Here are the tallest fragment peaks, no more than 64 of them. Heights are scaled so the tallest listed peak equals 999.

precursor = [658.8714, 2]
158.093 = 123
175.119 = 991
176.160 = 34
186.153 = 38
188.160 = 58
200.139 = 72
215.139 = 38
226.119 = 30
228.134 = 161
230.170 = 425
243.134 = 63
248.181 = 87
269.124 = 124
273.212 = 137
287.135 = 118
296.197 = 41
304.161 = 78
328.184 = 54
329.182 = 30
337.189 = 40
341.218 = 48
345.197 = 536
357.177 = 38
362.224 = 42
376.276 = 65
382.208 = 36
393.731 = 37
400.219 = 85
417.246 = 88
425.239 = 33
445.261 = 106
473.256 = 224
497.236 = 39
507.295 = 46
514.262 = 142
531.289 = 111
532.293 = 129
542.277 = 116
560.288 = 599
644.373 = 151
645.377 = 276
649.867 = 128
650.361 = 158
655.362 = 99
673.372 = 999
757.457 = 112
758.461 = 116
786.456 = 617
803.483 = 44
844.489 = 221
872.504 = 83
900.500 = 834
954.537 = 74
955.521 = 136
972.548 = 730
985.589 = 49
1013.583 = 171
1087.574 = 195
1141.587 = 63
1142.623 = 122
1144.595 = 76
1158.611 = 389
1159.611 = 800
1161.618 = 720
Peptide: [TMT6plex]-DQSLLNLER
Probability correct: 0.99
Mods: a TMT 6/10/11-plex tag on the N-terminus | Chemical formula: C53[13C]4H98N15[15N]O19 | Mass error: -1.2 ppm | Share of listed intensity explained: 74% | Bonds covered: 8 of 8 | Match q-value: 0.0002 | Source protein: Microsomal triacylglycerol transfer protein (Mtp, Q9VIH3) | Residues: 125-133 | Organism: Drosophila melanogaster | Order not shown by the fragments: none
Fragment annotation: 673.372 -> b4; 175.119 -> y1; 900.500 -> b6; 972.548 -> y8; 786.456 -> b5; 560.288 -> b3; 345.197 -> b1; 230.170 -> cleaved tag; 645.377 -> a4; 473.256 -> b2; 844.489 -> y7; 1013.583 -> b7; 228.134 -> internal LN; 650.361 -> precursor-NH3++; 644.373 -> y5; 514.262 -> y4-NH3; 955.521 -> y8-NH3; 532.293 -> a3; 649.867 -> precursor-H2O++; 158.093 -> y1-NH3; 1142.623 -> b8; 287.135 -> y2-NH3; 758.461 -> a5; 542.277 -> b3-H2O; 757.457 -> y6; 531.289 -> y4; 445.261 -> a2; 655.362 -> b4-H2O; 417.246 -> y3; 400.219 -> y3-NH3; 872.504 -> a6; 304.161 -> y2; 954.537 -> y8-H2O; 200.139 -> internal LN-CO; 243.134 -> internal LE; 985.589 -> a7; 341.218 -> internal LLN; 357.177 -> internal NLE; 215.139 -> internal LE-CO; 329.182 -> internal QSL

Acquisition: This sample is of Drosophila melanogaster origin. Sample conditions: run type: fraction series; strain: w1118; material: thorax (skeletal muscle), male; mixed conditions: age 1 week and 8 weeks; fraction: 12. Digest: trypsin. The spectra come from Orbitrap Fusion, and fragmentation was by HCD.